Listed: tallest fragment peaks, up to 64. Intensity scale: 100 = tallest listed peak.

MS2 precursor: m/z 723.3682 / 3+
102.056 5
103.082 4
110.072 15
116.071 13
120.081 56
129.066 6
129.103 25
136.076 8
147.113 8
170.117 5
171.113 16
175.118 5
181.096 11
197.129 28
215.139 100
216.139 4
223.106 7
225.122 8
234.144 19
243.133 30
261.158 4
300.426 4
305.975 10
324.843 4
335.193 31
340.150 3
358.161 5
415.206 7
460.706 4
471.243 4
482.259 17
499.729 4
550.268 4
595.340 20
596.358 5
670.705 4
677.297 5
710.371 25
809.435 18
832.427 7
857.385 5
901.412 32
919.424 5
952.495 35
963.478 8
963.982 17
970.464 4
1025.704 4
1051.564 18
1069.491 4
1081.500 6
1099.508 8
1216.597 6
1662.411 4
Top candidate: EIFDSRGNPTVE[Methyl]VDLFTSK (fairly high, 85%)
Mods: methylation on E12
Chemical formula: C96H150N24O33
Calculated mass: 2167.0797 Da
Mass error: +1.4 ppm
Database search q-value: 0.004
Protein's organism: Homo sapiens
Observed mass: 2167.083 Da
Explained peaks:
102.056 → a1
120.081 → immonium F
129.103 → y1-H2O
147.113 → y1
215.139 → a2
225.122 → b2-H2O
234.144 → y2
243.133 → b2
261.158 → internal IF
335.193 → y3
340.150 → internal E[Methyl]VD-H2O
358.161 → internal E[Methyl]VD
415.206 → internal SRGN
471.243 → internal E[Methyl]VDL
482.259 → y4
499.729 → b9-H2O^2
550.268 → b10-H2O^2
595.340 → y5
710.371 → y6
809.435 → y7
832.427 → y15^2
901.412 → b8-H2O
919.424 → b8
952.495 → y8
963.478 → y17^2
963.982 → y17^2 M+1
1051.564 → y9
1099.508 → b10-H2O
1216.597 → b11

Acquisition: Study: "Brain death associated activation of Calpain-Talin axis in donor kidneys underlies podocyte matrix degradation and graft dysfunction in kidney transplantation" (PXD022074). The sample analysed here came from Homo sapiens. The sample: run type: fraction series; material: kidney cortex biopsy, pooled; fraction: gel slice 14. Proteins were subjected to digestion with trypsin. The instrument used was Q Exactive HF.